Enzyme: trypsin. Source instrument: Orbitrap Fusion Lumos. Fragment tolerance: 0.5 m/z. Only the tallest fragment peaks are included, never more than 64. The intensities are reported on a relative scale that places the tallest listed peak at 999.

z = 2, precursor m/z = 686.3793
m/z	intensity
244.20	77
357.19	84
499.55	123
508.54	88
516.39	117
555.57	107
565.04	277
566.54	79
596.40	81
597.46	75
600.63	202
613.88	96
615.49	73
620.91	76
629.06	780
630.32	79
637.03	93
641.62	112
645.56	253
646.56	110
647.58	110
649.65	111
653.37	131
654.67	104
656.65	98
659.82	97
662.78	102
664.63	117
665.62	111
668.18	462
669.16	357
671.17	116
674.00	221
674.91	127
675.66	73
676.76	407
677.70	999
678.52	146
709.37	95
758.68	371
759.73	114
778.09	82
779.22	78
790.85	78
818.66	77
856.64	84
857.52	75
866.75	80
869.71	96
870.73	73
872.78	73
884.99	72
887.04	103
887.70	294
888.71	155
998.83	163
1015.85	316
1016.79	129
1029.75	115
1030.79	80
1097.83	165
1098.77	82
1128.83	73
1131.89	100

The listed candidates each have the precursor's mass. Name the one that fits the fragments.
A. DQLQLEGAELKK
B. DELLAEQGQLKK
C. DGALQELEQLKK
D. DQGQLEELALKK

The answer is C, DGALQELEQLKK.

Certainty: 99%
Assignments: 516.39 y4+; 645.56 y5+; 758.68 y6+; 887.70 y7+; 1015.85 y8+; 508.54 y8++; 1128.83 y9+; 565.04 y9++; 600.63 y10++; 629.06 y11++; 244.20 b3+; 357.19 b4+; 856.64 b8+; 1097.83 b10+; 869.71 y7-H2O+; 596.40 b6-H2O+; 709.37 b7-H2O+; 499.55 y4-NH3+ or y8-H2O++; 677.70 prec-H2O++; 646.56 y5+ iso1; 759.73 y6+ iso1; 888.71 y7+ iso1; 1016.79 y8+ iso1; 1098.77 b10+ iso1